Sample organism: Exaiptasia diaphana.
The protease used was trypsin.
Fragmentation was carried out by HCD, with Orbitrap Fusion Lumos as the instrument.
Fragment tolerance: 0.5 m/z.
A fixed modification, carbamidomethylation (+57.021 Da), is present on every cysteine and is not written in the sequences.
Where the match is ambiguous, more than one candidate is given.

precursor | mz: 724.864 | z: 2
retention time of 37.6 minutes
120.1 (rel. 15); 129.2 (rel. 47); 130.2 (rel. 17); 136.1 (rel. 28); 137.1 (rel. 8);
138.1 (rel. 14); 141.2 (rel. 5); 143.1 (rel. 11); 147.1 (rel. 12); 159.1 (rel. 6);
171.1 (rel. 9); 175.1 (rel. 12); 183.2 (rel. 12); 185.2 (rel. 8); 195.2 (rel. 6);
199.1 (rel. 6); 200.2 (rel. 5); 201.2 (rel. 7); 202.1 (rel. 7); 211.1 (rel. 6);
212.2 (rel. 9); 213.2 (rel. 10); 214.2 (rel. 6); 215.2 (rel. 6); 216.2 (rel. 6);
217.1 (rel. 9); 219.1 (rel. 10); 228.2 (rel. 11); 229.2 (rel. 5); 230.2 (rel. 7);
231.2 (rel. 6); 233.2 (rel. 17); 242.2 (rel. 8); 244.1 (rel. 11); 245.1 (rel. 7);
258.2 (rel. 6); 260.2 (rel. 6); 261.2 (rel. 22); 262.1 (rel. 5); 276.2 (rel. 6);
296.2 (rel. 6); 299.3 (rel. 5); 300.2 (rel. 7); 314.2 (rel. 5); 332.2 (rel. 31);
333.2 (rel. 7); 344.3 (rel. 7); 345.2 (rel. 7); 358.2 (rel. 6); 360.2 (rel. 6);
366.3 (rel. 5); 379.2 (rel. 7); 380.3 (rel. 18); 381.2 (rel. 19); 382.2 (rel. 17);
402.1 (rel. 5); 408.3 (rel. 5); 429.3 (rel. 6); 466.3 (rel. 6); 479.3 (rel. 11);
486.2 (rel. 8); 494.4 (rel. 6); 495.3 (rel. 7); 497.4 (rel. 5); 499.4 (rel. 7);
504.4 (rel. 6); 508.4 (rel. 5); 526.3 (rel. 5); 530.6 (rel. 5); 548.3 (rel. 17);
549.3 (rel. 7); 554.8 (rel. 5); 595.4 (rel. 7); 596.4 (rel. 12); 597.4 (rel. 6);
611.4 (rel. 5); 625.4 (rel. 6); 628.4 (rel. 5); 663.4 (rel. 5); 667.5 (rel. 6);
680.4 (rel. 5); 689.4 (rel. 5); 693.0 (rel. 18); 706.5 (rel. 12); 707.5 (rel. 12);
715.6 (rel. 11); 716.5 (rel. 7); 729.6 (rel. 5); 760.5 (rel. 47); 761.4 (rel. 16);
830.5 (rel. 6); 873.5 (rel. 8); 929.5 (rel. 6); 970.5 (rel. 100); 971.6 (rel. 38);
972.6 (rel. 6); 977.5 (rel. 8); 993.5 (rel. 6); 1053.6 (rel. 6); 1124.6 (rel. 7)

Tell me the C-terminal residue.
Arginine, written R.

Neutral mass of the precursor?
That works out to 1447.713 Da: (m/z − 1.00728) × 2.

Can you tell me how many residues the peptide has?
13 residues.

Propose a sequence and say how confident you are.
- FLAM(ox)PLPDTSNAR | 0.99

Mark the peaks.
y1 175.1, y2-H2O 228.2, a2 233.2, b2-NH3 244.1, b2 261.2, b3-H2O 314.2, b3 332.2, y3 360.2, y4-H2O 429.3, b4 479.3, y5 548.3, y5+i 549.3, y6 663.4, b6 689.4, y7 760.5, y7+i 761.4, y8 873.5, y9 970.5, y9+i 971.6

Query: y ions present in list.
y1, y3, y5, y6, y7, y8 and y9.

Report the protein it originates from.
Laminin subunit beta-1 (A0A913YM85), residues 1290 to 1302.

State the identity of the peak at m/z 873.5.
The identity of the m/z 873.5 peak is y8: the last 8 residues (LPDTSNAR), charge 1+.